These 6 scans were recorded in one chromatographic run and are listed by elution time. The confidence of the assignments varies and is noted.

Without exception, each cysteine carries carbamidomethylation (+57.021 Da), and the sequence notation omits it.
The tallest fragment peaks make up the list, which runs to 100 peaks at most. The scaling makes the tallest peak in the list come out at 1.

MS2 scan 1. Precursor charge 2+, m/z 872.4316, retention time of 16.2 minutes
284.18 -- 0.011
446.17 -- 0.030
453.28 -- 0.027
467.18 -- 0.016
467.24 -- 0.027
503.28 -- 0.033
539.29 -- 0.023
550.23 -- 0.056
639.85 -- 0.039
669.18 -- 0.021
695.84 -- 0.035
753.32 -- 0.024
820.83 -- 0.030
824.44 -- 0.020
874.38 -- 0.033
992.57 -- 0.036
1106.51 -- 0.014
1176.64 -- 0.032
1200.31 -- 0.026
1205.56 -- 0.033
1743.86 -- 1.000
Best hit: not identified

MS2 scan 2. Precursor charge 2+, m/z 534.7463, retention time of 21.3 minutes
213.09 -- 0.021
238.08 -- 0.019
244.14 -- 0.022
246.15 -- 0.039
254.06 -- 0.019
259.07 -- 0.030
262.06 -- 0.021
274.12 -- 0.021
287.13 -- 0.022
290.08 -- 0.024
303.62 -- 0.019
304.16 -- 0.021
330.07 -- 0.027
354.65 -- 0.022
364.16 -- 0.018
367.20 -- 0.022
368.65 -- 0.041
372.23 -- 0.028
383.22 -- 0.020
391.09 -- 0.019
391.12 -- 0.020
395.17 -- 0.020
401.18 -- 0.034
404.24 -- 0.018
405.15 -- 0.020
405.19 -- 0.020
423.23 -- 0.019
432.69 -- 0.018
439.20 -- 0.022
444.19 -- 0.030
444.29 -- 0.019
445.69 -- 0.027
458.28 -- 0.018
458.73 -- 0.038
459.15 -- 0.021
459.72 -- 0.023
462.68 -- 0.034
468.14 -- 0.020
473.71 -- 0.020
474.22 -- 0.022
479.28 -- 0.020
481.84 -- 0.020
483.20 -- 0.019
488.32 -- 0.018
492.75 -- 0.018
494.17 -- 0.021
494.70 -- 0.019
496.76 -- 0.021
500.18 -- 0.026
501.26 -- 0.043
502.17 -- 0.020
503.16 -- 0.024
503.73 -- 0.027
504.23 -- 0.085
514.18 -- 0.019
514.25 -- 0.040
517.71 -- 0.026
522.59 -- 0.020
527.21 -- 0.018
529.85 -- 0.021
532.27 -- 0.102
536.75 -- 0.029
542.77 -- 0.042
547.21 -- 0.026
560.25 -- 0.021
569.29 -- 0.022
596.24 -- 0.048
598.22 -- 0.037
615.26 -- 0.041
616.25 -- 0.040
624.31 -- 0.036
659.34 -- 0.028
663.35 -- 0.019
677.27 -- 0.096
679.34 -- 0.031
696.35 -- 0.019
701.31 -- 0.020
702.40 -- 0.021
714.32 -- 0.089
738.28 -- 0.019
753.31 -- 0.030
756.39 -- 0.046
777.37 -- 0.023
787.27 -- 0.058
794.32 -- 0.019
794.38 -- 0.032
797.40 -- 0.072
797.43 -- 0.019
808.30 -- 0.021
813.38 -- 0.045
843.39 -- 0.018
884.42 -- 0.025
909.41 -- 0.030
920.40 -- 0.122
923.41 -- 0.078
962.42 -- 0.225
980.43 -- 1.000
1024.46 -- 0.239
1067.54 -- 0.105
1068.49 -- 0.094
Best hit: no confident match

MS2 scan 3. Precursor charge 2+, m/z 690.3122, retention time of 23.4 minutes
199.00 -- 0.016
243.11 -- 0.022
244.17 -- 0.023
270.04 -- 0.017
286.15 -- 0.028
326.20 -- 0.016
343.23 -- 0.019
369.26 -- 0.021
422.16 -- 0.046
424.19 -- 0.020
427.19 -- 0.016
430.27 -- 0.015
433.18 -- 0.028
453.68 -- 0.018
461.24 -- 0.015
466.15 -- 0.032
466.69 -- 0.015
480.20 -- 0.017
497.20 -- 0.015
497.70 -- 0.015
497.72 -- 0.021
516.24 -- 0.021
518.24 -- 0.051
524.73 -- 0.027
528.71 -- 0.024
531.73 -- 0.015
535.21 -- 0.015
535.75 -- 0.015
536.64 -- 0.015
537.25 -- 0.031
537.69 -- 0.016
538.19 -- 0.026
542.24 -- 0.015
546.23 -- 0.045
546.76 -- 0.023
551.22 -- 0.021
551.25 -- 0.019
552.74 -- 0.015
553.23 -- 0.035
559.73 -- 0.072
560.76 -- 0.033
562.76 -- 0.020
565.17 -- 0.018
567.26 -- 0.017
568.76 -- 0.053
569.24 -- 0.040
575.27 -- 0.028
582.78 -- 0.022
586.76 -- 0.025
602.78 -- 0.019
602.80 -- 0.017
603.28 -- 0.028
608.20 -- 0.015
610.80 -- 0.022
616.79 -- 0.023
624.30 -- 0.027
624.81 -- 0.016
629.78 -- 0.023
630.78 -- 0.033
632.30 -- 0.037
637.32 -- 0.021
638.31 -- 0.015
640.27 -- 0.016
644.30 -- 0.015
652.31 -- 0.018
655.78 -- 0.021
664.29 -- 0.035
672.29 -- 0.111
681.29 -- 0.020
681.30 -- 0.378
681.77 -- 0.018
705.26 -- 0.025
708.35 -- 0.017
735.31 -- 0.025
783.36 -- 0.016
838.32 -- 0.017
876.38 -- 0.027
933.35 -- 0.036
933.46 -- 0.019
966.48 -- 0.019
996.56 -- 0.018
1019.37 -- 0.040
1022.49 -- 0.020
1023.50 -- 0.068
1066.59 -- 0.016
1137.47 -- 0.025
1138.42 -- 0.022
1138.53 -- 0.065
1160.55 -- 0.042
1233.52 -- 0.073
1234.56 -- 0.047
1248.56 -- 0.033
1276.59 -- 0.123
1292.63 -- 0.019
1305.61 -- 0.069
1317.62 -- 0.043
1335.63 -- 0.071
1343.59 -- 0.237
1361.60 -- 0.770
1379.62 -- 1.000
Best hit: unassigned

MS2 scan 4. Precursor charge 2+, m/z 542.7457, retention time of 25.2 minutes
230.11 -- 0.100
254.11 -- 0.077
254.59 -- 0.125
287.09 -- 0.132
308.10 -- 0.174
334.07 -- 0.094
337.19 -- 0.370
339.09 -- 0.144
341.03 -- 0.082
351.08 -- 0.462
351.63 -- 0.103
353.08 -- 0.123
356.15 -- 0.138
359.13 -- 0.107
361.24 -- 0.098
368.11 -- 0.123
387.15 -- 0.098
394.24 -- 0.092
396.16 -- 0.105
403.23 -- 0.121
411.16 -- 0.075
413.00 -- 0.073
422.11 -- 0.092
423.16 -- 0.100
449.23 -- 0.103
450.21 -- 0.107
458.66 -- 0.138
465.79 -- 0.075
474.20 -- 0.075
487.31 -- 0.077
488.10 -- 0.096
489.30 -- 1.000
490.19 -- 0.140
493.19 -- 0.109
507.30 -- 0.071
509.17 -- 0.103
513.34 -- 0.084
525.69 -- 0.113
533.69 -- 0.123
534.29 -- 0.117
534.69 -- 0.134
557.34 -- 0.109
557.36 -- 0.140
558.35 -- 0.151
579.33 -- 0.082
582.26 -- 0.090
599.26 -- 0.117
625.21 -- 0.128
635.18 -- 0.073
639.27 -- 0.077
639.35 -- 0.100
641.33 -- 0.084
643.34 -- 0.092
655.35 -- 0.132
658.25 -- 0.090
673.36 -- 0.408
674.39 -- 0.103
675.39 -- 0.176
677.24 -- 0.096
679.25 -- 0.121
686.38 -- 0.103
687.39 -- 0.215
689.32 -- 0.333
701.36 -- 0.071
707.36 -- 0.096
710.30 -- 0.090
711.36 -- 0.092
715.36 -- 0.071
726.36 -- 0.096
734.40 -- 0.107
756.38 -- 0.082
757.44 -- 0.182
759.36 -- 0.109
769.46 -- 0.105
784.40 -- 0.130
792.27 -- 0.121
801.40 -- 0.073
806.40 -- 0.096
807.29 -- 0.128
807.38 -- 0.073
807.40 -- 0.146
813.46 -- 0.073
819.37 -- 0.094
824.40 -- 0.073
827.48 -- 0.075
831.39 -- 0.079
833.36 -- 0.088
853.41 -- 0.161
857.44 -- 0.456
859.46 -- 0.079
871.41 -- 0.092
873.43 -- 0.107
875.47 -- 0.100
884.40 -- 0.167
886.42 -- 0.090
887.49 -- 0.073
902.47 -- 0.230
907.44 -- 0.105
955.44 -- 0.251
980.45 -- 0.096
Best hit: none found

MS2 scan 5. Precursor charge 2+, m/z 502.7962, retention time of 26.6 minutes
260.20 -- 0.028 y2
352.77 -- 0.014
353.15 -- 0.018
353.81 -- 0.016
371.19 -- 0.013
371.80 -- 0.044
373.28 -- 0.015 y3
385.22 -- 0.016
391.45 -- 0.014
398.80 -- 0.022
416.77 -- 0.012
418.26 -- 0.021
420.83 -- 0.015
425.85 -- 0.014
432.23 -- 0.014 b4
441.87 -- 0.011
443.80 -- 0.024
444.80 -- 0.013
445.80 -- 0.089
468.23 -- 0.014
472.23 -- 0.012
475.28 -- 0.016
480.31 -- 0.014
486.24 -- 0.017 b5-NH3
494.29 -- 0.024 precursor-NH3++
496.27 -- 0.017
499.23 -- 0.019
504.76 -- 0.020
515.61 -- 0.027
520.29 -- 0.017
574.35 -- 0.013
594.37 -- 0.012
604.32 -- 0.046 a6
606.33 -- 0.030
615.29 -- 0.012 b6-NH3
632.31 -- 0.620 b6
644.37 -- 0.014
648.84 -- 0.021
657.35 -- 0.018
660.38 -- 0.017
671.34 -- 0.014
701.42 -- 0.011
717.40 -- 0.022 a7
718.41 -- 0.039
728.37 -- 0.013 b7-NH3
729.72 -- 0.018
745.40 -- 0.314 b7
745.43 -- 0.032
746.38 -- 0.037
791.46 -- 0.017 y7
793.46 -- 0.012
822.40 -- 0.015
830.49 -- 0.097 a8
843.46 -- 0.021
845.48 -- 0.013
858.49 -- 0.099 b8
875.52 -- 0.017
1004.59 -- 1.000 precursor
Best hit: GRFAAEILK, leaning, 75% or none of these, doubtful, 25%

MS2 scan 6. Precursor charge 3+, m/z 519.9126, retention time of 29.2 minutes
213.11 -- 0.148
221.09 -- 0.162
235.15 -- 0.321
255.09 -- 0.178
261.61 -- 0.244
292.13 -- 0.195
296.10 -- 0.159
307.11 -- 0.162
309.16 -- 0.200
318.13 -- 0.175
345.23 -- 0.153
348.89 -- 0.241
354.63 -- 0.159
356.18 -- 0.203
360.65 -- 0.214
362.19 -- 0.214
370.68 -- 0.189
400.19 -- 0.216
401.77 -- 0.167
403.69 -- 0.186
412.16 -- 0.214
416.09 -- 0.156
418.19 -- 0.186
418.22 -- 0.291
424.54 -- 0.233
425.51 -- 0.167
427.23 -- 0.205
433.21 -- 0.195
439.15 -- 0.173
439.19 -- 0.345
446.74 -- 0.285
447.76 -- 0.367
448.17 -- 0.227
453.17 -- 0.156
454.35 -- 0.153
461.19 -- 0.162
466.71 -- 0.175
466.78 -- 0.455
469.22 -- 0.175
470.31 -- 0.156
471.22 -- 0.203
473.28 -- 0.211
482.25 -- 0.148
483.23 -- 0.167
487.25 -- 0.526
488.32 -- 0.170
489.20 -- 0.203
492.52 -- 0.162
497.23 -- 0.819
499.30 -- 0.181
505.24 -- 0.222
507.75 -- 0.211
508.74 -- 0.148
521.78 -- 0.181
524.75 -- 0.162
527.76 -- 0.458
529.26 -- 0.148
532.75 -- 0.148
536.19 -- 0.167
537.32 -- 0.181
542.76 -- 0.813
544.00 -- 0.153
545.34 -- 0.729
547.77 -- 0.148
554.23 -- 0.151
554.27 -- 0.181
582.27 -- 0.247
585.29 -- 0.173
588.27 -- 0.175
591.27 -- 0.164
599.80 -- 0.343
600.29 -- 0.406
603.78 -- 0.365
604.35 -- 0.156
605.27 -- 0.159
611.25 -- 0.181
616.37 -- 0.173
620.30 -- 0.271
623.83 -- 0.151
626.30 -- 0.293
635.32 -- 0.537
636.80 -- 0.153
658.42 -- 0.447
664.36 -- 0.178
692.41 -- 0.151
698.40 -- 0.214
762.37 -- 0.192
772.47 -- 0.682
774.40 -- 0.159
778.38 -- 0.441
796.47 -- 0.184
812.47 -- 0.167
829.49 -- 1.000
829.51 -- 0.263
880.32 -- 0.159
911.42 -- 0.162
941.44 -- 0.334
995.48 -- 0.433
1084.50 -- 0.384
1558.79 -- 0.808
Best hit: no confident match

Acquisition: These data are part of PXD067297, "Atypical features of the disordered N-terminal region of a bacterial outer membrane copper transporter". Taxon: Caulobacter vibrioides NA1000. Sample conditions: strain: NA1000; medium: PYE. Digestion of the proteins employed trypsin. MS instrument: timsTOF Pro.